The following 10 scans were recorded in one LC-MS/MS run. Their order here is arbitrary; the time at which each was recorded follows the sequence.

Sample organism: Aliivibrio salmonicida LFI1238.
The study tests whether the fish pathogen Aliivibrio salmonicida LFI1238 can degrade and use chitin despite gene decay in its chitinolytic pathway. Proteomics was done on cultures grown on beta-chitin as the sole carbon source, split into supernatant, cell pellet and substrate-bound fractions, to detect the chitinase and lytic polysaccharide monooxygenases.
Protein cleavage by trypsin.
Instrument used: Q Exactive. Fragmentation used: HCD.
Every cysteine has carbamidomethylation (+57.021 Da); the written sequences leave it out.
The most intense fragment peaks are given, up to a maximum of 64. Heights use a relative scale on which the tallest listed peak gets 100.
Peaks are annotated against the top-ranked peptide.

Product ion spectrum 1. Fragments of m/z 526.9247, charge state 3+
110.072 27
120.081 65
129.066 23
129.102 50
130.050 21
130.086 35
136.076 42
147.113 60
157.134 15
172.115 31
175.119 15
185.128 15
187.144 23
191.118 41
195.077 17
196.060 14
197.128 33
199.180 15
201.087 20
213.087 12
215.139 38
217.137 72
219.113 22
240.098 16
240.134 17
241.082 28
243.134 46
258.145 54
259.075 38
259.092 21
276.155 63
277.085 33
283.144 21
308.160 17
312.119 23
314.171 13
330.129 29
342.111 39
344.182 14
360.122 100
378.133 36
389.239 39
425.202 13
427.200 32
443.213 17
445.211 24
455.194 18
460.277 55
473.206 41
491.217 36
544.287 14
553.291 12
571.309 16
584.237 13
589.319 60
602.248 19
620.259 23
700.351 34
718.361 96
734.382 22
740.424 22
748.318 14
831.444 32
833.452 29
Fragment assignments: y1 (147.11) | y2 (276.16) | y3 (389.24) | y4 (460.28) | y5 (589.32) | y6 (718.36) | y7 (831.44) | b2 (277.09) | b3 (378.13) | b4 (491.22) | b5 (620.26) | b6 (748.32) | y1-H2O (129.10) | y1-NH3 (130.09) | y2-H2O (258.15) | y5-H2O (571.31) | y6-H2O (700.35) | b2-CH4SO (213.09) | b2-H2O (259.08) | b3-H2O (360.12) | b4-H2O (473.21) | b5-H2O (602.25) | int AL-CO (157.13) | int AL (185.13) | int TL-CO (187.14) | int TL-H2O (197.13) | int EA (201.09) | int TL (215.14) | int EE-H2O (241.08) | int LE (243.13) | int EE (259.09) | int EEA-H2O (312.12) | int EAL (314.17) | int EEA (330.13) | int TLE (344.18) | int LEEA (443.21)
Best match: EM(ox)TLEQLEEALEK
Confidence in the match: very strong, 99%
Runners-up: n/a
RT: 46.9 min

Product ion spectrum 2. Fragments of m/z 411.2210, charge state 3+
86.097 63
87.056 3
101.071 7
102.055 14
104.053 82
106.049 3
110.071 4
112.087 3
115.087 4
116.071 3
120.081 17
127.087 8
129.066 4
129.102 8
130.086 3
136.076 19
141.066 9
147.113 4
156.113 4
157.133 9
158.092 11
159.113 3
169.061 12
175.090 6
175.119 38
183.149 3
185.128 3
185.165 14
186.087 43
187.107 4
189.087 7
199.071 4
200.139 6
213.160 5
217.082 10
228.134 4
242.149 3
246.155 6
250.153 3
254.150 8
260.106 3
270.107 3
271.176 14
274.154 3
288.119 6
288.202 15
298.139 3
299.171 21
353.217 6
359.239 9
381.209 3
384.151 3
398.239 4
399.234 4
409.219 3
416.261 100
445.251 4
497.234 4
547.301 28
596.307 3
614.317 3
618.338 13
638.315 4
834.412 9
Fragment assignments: y1 (175.12) | y2 (288.20) | y3 (359.24) | y4 (416.26) | y5 (547.30) | y5^2+ (274.15) | y6 (618.34) | y8 (834.41) | b2 (186.09) | b3 (299.17) | b4 (398.24) | b6 (614.32) | y4-NH3 (399.23) | b2-NH3 (169.06) | b4-NH3 (381.21) | b6-H2O (596.31) | a2 (158.09) | a3 (271.18) | int GA-CO (101.07) | int GA (129.07) | int AL-CO (157.13) | int VS-CO (159.11) | int AL (185.13) | int IV-CO (185.17) | int VS (187.11) | int SE-CO (189.09) | int SE-H2O (199.07) | int NI-CO (200.14) | int IV (213.16) | int SE (217.08) | int NI (228.13) | int GAL (242.15) | int AMG (260.11) | int SEA-H2O (270.11) | int SEA (288.12) | Imm-L/I (86.10) | Imm-N (87.06) | Imm-E (102.06) | Imm-M (104.05) | Imm-R-NH3 (112.09)
Best match: ANIVSEAMGALR
Confidence in the match: very strong, 99%
Runners-up: n/a
RT: 41.6 min

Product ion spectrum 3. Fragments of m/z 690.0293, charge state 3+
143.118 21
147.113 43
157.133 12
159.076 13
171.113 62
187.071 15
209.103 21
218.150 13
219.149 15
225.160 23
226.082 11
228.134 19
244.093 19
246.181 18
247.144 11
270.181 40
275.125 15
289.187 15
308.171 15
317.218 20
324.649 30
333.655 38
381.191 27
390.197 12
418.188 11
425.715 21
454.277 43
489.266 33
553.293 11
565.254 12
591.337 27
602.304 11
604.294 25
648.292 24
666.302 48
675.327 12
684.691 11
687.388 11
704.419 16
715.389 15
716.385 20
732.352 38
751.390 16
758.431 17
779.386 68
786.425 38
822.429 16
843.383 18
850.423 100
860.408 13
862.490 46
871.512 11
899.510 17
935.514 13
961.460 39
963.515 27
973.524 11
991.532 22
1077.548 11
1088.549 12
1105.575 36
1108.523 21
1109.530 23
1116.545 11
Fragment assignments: y1 (147.11) | y2 (246.18) | y3 (317.22) | y4 (454.28) | y5 (591.34) | y6 (704.42) | y8 (862.49) | y9 (991.53) | y10 (1105.58) | y10^2+ (553.29) | b3 (418.19) | b4 (565.25) | b5 (666.30) | b5^2+ (333.66) | b6 (779.39) | b6^2+ (390.20) | b7 (850.42) | b7^2+ (425.72) | b8 (963.52) | b9 (1077.55) | y6-NH3 (687.39) | y9-H2O (973.52) | y10-NH3 (1088.55) | b5-CH4SO (602.30) | b5-H2O (648.29) | b5-H2O^2+ (324.65) | b6-CH4SO (715.39) | b6-H2O^2+ (381.19) | b7-CH4SO (786.43) | b8-CH4SO (899.51) | a6 (751.39) | a7 (822.43) | a8 (935.51) | int AV-CO (143.12) | int GT (159.08) | int AV (171.11) | int EG (187.07) | int HA (209.10) | int NE-H2O (226.08) | int LN (228.13) | int NE (244.09) | int HH (275.13) | int HAV (308.17)
Best match: RNM(ox)FTIALNEGTLHHAVK
Confidence in the match: very strong, 99%
Runners-up: n/a
RT: 21.7 min

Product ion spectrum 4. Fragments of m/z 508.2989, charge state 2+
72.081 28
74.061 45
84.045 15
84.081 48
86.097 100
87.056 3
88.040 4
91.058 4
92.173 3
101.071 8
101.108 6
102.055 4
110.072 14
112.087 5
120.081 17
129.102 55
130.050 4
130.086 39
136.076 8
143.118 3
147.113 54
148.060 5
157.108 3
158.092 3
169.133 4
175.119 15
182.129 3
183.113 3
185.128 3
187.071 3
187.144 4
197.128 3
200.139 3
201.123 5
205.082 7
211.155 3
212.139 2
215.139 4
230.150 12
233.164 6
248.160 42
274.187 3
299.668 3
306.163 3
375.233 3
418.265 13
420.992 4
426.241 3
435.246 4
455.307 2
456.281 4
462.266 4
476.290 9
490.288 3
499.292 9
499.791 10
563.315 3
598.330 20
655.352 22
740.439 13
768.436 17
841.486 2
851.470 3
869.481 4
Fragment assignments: y1 (147.11) | y2 (248.16) | y4 (418.27) | b5 (598.33) | b5^2+ (299.67) | b6 (655.35) | b7 (768.44) | b8 (869.48) | b8^2+ (435.25) | y1-H2O (129.10) | y1-NH3 (130.09) | y2-H2O (230.15) | y4-NH3^2+ (201.12) | b8-H2O (851.47) | b8-H2O^2+ (426.24) | a7 (740.44) | a8 (841.49) | precursor-H2O^2+ (499.29) | int LT-CO (187.14) | int LT-H2O (197.13) | int LT (215.14) | Imm-V (72.08) | Imm-T (74.06) | Imm-K-NH3 (84.08) | Imm-L/I (86.10) | Imm-N (87.06) | Imm-D (88.04) | Imm-K (101.11) | Imm-R-NH3 (112.09) | precursor-H2O^2+ 13C (499.79)
Best match: RVNLDGLTK
Confidence in the match: very strong, 99%
Runners-up: n/a
RT: 17.2 min

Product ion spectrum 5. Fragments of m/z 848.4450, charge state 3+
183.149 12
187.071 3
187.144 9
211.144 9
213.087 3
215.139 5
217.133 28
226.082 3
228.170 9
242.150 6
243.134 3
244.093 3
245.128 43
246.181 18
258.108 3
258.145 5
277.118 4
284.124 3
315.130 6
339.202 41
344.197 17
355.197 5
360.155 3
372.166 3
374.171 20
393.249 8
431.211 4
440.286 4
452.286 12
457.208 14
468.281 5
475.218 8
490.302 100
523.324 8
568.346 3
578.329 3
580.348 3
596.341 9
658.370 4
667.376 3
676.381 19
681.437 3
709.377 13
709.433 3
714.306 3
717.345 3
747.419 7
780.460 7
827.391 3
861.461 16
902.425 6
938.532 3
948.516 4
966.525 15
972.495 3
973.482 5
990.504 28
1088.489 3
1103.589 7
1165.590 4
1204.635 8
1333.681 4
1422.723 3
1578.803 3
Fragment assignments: y2 (246.18) | y3 (393.25) | y4 (490.30) | y5 (676.38) | y6 (747.42) | y7 (861.46) | y8 (990.50) | y9 (1103.59) | y10 (1204.64) | y11 (1333.68) | b3 (258.15) | b4 (355.20) | b5 (468.28) | b6 (596.34) | b8 (780.46) | b10 (966.53) | y2-H2O (228.17) | y8-H2O (972.50) | y8-NH3 (973.48) | b6-H2O (578.33) | b10-H2O (948.52) | b14-H2O (1422.72) | a5 (440.29) | a6 (568.35) | a10 (938.53) | int LP-CO (183.15) | int GE (187.07) | int TI-CO (187.14) | int LP (211.14) | int TI (215.14) | int PF-CO (217.13) | int EN-H2O (226.08) | int LQ (242.15) | int IE (243.13) | int EN (244.09) | int PF (245.13) | int AGE (258.11) | int FE (277.12) | int GEP (284.12) | int ENA (315.13) | int PLQ (339.20) | int PFV (344.20) | int NAW (372.17) | int EPF (374.17) | int WPF (431.21) | int LPLQ (452.29) | int PFET (475.22) | int PLQLA (523.32) | int PLQLAG (580.35) | int PFETIE (717.35)
Best match: SGLPLQLAGEPFETIENAWPFVK
Confidence in the match: very strong, 99%
Runners-up: n/a
RT: 71.0 min

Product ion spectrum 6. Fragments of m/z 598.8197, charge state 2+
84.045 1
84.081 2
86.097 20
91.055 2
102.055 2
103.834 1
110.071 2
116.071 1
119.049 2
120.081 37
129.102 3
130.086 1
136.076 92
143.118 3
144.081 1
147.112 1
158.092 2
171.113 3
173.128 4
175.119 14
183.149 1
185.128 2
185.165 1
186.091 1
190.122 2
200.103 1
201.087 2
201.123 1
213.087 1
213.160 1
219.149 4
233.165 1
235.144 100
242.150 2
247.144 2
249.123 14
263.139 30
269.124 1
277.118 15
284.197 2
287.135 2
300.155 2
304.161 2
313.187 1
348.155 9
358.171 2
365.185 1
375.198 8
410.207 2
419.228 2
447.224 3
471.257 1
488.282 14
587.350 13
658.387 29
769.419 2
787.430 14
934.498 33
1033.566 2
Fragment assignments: y1 (175.12) | y2 (304.16) | y3 (375.20) | y4 (488.28) | y5 (587.35) | y6 (658.39) | y7 (787.43) | y8 (934.50) | y9 (1033.57) | b2 (263.14) | b3 (410.21) | y1-NH3 (158.09) | y2-NH3 (287.14) | y3-NH3 (358.17) | y4-NH3 (471.26) | y7-H2O (769.42) | a2 (235.14) | int AV-CO (143.12) | int AV (171.11) | int LA (185.13) | int VL-CO (185.17) | int EA (201.09) | int VL (213.16) | int VF-CO (219.15) | int VF (247.14) | int FE-CO (249.12) | int FE (277.12) | int AVL (284.20) | int EAV (300.16) | int FEA (348.16) | int VFEA (447.22) | Imm-E-H2O (84.05) | Imm-L/I (86.10) | Imm-E (102.06) | Imm-F (120.08) | Imm-Y (136.08)
Best match: YVFEAVLAER
Confidence in the match: very strong, 99%
Runners-up: n/a
RT: 39.2 min

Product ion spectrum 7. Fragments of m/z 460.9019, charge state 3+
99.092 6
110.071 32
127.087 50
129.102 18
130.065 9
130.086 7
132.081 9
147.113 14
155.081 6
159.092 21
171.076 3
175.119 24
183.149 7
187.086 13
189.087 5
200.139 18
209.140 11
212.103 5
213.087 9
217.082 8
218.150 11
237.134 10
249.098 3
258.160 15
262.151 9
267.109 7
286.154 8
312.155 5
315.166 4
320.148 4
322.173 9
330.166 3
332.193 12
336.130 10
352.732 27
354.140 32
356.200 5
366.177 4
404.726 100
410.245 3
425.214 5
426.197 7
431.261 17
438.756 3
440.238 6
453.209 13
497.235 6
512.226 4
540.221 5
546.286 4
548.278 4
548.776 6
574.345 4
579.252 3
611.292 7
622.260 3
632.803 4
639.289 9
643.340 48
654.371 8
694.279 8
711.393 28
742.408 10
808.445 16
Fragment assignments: y1 (147.11) | y2 (218.15) | y3 (332.19) | y4 (431.26) | y5 (546.29) | y6 (643.34) | y6^2+ (322.17) | y7 (742.41) | y8^2+ (440.24) | y10^2+ (548.28) | b2 (286.15) | b5 (639.29) | b5^2+ (320.15) | y1-H2O (129.10) | y1-NH3 (130.09) | y2-H2O (200.14) | y3-NH3 (315.17) | y11-NH3^2+ (632.80) | a2 (258.16) | a5 (611.29) | int VPD (312.16) | int SEH-H2O (336.13) | int SEH (354.14) | int EHV (366.18) | int PDVN (426.20) | int SEHV (453.21) | int PDVNA (497.24) | int WSEH (540.22) | Imm-H (110.07) | Imm-W (159.09)
Best match: VWSEHVPDVNAK
Confidence in the match: very strong, 99%
Runners-up: n/a
RT: 20.2 min

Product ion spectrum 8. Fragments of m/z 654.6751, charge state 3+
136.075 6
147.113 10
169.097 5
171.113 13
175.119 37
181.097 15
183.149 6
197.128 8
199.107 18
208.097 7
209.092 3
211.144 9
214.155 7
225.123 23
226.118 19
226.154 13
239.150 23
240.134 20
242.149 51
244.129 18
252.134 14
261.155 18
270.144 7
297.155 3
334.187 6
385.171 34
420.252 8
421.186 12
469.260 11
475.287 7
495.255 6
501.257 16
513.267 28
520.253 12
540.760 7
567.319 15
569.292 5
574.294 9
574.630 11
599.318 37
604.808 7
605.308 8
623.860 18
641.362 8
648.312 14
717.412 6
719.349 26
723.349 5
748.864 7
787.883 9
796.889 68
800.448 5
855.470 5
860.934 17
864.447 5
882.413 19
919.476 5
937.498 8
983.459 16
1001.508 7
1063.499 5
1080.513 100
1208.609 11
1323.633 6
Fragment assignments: y1 (175.12) | y3 (421.19) | y4 (520.25) | y5 (648.31) | y6 (719.35) | y7 (882.41) | y8 (983.46) | y9 (1080.51) | y9^2+ (540.76) | y10 (1208.61) | y10^2+ (604.81) | y11 (1323.63) | y14^2+ (796.89) | y15^2+ (860.93) | y15^3+ (574.29) | b2 (242.15) | y14-H2O^2+ (787.88) | b2-NH3 (225.12) | a2 (214.16) | int PT-CO (171.11) | int PT-H2O (181.10) | int PT (199.11) | int KP (226.15) | int DK (244.13) | int PTA-H2O (252.13) | int PTA (270.14) | int PTAD (385.17) | int PTADK (513.27) | Imm-Y (136.08) | y15^3+ 13C (574.63) | y10^2+ 13C (605.31)
Best match: LQKPTADKPTYAQVMDR
Confidence in the match: very strong, 99%
Runners-up: n/a
RT: 17.5 min

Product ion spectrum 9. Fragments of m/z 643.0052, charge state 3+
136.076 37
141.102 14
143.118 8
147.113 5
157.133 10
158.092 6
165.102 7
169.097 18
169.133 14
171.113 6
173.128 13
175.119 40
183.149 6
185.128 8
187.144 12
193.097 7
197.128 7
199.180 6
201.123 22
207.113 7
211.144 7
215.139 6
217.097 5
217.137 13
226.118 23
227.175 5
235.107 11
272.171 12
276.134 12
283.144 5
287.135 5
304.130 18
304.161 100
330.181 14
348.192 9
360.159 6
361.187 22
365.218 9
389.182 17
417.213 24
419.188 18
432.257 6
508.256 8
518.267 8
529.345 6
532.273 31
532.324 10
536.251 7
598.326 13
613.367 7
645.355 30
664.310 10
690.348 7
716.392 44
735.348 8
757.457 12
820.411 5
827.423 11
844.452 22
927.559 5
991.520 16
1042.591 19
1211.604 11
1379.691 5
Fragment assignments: y1 (175.12) | y2 (304.16) | y3 (419.19) | y4 (532.27) | y7 (844.45) | y8 (991.52) | y12 (1379.69) | y12^2+ (690.35) | b2 (201.12) | b3 (348.19) | b6 (645.36) | b7 (716.39) | b11 (1211.60) | y1-NH3 (158.09) | y2-NH3 (287.14) | y7-NH3 (827.42) | b3-H2O (330.18) | b4-H2O (417.21) | a2 (173.13) | int PA-CO (141.10) | int AI-CO (157.13) | int PA (169.10) | int IP-CO (183.15) | int AI (185.13) | int IL-CO (199.18) | int SF-CO (207.11) | int IP (211.14) | int SF-H2O (217.10) | int PAG (226.12) | int IL (227.18) | int SF (235.11) | int FQ (276.13) | int PAGY (389.18) | int PAGYF (536.25) | int PAGYFQ (664.31) | Imm-Y (136.08)
Best match: LSFSIPAGYFQAILDER
Confidence in the match: very strong, 99%
Runners-up: n/a
RT: 64.8 min

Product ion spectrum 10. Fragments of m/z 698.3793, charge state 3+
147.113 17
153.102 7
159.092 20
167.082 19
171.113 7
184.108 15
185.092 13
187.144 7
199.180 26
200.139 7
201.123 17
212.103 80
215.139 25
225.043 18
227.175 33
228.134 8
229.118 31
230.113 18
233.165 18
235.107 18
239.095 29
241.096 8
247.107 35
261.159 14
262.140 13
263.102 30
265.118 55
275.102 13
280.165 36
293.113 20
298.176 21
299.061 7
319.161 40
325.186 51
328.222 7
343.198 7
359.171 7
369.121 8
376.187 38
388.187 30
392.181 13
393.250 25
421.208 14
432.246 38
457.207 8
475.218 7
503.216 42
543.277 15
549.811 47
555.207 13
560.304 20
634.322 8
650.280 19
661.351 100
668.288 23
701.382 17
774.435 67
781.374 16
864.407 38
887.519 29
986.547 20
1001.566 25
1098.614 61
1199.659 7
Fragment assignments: y1 (147.11) | y2 (262.14) | y3 (319.16) | y4 (432.25) | y5 (560.30) | y6 (661.35) | y7 (774.44) | y8 (887.52) | y9 (1001.57) | y10 (1098.61) | y10^2+ (549.81) | y11 (1199.66) | b2 (293.11) | b5 (668.29) | b6 (781.37) | y5-NH3 (543.28) | b2-H2O (275.10) | b3-H2O (388.19) | b4-H2O (503.22) | b5-H2O (650.28) | a2 (265.12) | int LG (171.11) | int PN-CO (184.11) | int LT-CO (187.14) | int IL-CO (199.18) | int NL-CO (200.14) | int LD-CO (201.12) | int PN (212.10) | int LT (215.14) | int IL (227.18) | int NL (228.13) | int LD (229.12) | int TQ (230.11) | int FI-CO (233.17) | int DF-CO (235.11) | int FI (261.16) | int DF (263.10) | int PNL (325.19) | int ILT (328.22) | int LTQ (343.20) | int LDF (376.19) | int YLD (392.18)
Best match: EYLDFILTPNLLTQLGDK
Confidence in the match: very strong, 99%
Runners-up: n/a
RT: 70.1 min